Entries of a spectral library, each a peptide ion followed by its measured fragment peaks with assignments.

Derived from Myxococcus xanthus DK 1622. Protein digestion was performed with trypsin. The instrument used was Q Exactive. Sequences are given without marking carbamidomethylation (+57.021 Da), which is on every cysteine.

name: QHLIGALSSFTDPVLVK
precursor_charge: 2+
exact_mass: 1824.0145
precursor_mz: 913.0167
ms2:
- {moz: 129.1025, int: 192, assignment: "y1-H2O"}
- {moz: 130.0868, int: 56, assignment: "y1-NH3"}
- {moz: 136.0763, int: 126}
- {moz: 143.1182, int: 143}
- {moz: 147.1126, int: 188, assignment: "y1"}
- {moz: 169.1338, int: 200, assignment: "int(PV-CO)"}
- {moz: 171.1126, int: 166}
- {moz: 175.1190, int: 231}
- {moz: 183.1503, int: 34}
- {moz: 185.1647, int: 46, assignment: "int(VL-CO)"}
- {moz: 187.1445, int: 46}
- {moz: 197.1290, int: 193, assignment: "int(PV)"}
- {moz: 199.1803, int: 40}
- {moz: 201.1235, int: 56, assignment: "int(LS)"}
- {moz: 204.1343, int: 47}
- {moz: 212.1038, int: 37}
- {moz: 213.0869, int: 38, assignment: "int(DP)"}
- {moz: 213.1600, int: 35, assignment: "int(VL)"}
- {moz: 215.1394, int: 35}
- {moz: 217.1371, int: 464}
- {moz: 220.1196, int: 117}
- {moz: 221.1038, int: 182}
- {moz: 228.1351, int: 50}
- {moz: 244.1653, int: 46}
- {moz: 245.1319, int: 220}
- {moz: 246.1811, int: 195, assignment: "y2"}
- {moz: 248.1150, int: 294, assignment: "b2-H2O"}
- {moz: 249.0983, int: 882, assignment: "b2-NH3"}
- {moz: 251.1499, int: 95, assignment: "int(HL)"}
- {moz: 266.1249, int: 607, assignment: "b2"}
- {moz: 298.2107, int: 42}
- {moz: 300.1561, int: 35}
- {moz: 310.2128, int: 200, assignment: "int(PVL)"}
- {moz: 334.1871, int: 39}
- {moz: 342.1281, int: 50}
- {moz: 359.2657, int: 171, assignment: "y3"}
- {moz: 361.1999, int: 188, assignment: "b3-H2O"}
- {moz: 362.1815, int: 576, assignment: "b3-NH3"}
- {moz: 379.1647, int: 42}
- {moz: 379.2094, int: 727, assignment: "b3"}
- {moz: 383.1936, int: 36}
- {moz: 409.2828, int: 100, assignment: "int(PVLV)"}
- {moz: 419.2248, int: 123}
- {moz: 437.2147, int: 35}
- {moz: 447.2737, int: 202}
- {moz: 474.2820, int: 104, assignment: "b4-H2O"}
- {moz: 475.2655, int: 108, assignment: "b4-NH3"}
- {moz: 484.2408, int: 91}
- {moz: 492.2935, int: 103, assignment: "b4"}
- {moz: 531.2973, int: 43}
- {moz: 532.2931, int: 174, assignment: "b5-NH3"}
- {moz: 555.3870, int: 999, assignment: "y5"}
- {moz: 555.4697, int: 50}
- {moz: 582.2867, int: 142}
- {moz: 603.3307, int: 223}
- {moz: 604.3253, int: 36}
- {moz: 611.2462, int: 41}
- {moz: 620.3513, int: 55, assignment: "b6"}
- {moz: 626.8222, int: 56, assignment: "b12-H2O²⁺"}
- {moz: 681.3549, int: 36}
- {moz: 705.3273, int: 95}
- {moz: 716.4177, int: 41}
- {moz: 733.4389, int: 81, assignment: "b7"}
- {moz: 769.3282, int: 150}
- {moz: 771.4567, int: 35, assignment: "y7"}
- {moz: 786.4009, int: 40}
- {moz: 834.3801, int: 86}
- {moz: 845.9501, int: 38}
- {moz: 847.4314, int: 55}
- {moz: 892.4551, int: 39}
- {moz: 898.3745, int: 131}
- {moz: 903.4630, int: 41}
- {moz: 904.0125, int: 200, assignment: "parent-H2O²⁺"}
- {moz: 908.1510, int: 85}
- {moz: 933.4485, int: 144}
- {moz: 951.4841, int: 273}
- {moz: 997.4443, int: 199}
- {moz: 1005.5591, int: 98, assignment: "y9"}
- {moz: 1009.5059, int: 54}
- {moz: 1025.5460, int: 143}
- {moz: 1032.5146, int: 37}
- {moz: 1092.5961, int: 262, assignment: "y10"}
- {moz: 1096.5350, int: 136}
- {moz: 1097.5826, int: 36}
- {moz: 1123.0583, int: 38}
- {moz: 1147.5416, int: 151}
- {moz: 1181.5793, int: 45}
- {moz: 1205.6816, int: 183, assignment: "y11"}
- {moz: 1211.5321, int: 213}
- {moz: 1252.6331, int: 196, assignment: "b12-H2O"}
- {moz: 1260.6219, int: 52}
- {moz: 1270.6393, int: 94, assignment: "b12"}
- {moz: 1276.7173, int: 119, assignment: "y12"}
- {moz: 1324.6376, int: 122}
- {moz: 1333.7363, int: 504, assignment: "y13"}
- {moz: 1361.6580, int: 39}
- {moz: 1425.6703, int: 45}
- {moz: 1446.8141, int: 309, assignment: "y14"}
- {moz: 1447.8429, int: 175}
- {moz: 1559.9149, int: 169, assignment: "y15"}
Assignment confidence: near certain